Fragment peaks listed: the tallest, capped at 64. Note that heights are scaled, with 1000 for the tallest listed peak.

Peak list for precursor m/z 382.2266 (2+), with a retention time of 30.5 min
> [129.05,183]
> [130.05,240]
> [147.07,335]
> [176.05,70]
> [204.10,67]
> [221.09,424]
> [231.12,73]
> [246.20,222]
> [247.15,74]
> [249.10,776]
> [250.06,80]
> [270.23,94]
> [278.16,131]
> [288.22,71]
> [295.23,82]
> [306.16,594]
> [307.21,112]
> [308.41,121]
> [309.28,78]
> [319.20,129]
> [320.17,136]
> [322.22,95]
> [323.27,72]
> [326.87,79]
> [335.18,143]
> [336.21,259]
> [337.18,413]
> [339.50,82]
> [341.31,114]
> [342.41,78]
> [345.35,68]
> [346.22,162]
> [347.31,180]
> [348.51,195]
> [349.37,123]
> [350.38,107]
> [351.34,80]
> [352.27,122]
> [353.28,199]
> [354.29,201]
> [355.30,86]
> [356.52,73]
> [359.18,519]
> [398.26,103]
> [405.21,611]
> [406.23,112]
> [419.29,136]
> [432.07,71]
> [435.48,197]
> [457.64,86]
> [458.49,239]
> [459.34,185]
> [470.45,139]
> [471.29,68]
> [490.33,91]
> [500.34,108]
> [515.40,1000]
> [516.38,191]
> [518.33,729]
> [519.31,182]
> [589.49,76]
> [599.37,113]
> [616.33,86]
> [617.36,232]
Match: [-17.0265]-QHGVLVK - near certain
Mods: cyclisation to pyroglutamate on the N-terminus; Formula: C35H58N10O9; Bonds covered: 6 of 6; Species: Trypanosoma cruzi; Observed mass: 762.439 Da; Order taken from the database: none
Ion assignments: 147.07 (y1), 246.20 (y2), 359.18 (y3), 458.49 (y4), 515.40 (y5), 326.87 (y6^2), 249.10 (b2), 306.16 (b3), 405.21 (b4), 518.33 (b5), 617.36 (b6), 341.31 (y3-18), 231.12 (b2-18), 288.22 (b3-18), 599.37 (b6-18), 221.09 (a2), 278.16 (a3), 406.23 (b4 13C), 516.38 (y5 13C), 519.31 (b5 13C)

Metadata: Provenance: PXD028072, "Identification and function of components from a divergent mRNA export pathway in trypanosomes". Biological source: Trypanosoma cruzi Dm28c. The study looks for protein interactors of the mRNA export factors TcSub2 and TceIF4AIII in Trypanosoma cruzi, to find new parts of the trypanosome mRNA maturation and export machinery. Each bait purification is paired with a wild-type control purification. Sample conditions: strain: Dm28c; treatment: pull-down bait TcSub2. Cleaved with trypsin. MS used: LTQ Orbitrap XL ETD. The fragment scans are low resolution (about ±0.5 m/z).